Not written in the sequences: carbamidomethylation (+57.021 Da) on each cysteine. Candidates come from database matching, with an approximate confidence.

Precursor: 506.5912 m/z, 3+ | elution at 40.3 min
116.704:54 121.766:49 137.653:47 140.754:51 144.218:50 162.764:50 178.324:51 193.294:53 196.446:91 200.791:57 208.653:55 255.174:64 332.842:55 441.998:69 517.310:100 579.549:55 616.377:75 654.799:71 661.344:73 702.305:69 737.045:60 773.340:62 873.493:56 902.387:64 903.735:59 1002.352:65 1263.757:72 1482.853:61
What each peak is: 517.31 = y5 | 616.38 = y6 | 702.31 = b6 | 773.34 = b7 | 902.39 = b8
Possible identities:
* SREEAEAEVTALGR (90%)
PTMs: none
Formula: C61H104N20O25
Matched intensity: 21%
Species: Sparus aurata

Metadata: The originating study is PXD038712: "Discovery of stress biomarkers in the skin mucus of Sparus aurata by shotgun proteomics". This sample is of Sparus aurata origin. Protease for the digest: trypsin. The spectra were recorded on Q Exactive.